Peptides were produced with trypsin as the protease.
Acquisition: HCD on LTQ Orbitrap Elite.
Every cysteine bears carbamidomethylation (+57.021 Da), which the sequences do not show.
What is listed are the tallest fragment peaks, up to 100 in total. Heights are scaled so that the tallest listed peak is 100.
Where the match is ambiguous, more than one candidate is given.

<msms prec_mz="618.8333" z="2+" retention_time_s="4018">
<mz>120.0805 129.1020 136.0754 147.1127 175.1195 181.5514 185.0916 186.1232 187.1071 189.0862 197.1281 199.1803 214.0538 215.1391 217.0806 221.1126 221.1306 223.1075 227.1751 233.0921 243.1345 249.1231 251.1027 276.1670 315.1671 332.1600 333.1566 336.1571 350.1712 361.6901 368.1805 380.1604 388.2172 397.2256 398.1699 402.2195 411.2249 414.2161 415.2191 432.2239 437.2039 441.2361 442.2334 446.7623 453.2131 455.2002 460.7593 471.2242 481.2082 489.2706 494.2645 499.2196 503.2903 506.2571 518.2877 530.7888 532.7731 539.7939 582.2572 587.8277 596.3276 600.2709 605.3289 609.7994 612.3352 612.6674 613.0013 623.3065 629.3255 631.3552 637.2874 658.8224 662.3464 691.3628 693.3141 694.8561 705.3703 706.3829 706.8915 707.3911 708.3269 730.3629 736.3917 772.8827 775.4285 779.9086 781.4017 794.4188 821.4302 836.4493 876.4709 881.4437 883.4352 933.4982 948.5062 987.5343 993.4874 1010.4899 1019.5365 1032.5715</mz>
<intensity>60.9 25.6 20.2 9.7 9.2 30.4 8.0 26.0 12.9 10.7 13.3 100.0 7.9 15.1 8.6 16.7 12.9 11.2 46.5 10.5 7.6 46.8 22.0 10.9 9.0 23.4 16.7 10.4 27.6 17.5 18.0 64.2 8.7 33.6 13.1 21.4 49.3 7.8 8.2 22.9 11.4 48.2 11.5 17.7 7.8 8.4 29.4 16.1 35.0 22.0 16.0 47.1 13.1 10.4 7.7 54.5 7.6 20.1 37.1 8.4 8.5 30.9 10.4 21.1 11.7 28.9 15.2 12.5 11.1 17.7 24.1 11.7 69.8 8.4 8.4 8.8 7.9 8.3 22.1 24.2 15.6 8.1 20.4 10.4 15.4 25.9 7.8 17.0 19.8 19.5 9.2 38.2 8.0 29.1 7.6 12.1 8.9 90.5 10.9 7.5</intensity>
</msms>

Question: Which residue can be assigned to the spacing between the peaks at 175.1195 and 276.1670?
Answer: The step is 101.0475; threonine (T) has residue mass 101.0477 and matches it.

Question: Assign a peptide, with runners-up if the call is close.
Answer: LIESYQNLTR (0.99)

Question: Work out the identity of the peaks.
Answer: {"199.1803": "a2", "1010.4899": "y8", "441.2361": "y7^2", "227.1751": "b2", "881.4437": "y7", "432.2239": "y7-18^2", "136.0754": "imm. Y", "631.3552": "y5", "794.4188": "y6", "503.2903": "y4", "276.1670": "y2", "175.1195": "y1"}

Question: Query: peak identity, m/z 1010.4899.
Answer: Peak m/z 1010.4899 -> y8: the last 8 residues (ESYQNLTR), charge 1+.

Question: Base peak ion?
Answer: Assignment for m/z 199.1803: a2, i.e. the first 2 residues (LI), charge 1+, minus CO.

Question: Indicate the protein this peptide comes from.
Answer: Abl interactor 1 (Abi1, Q8CBW3), residues 19 to 28.

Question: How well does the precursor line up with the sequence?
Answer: Calc. m/z 618.8328, error +0.8 ppm.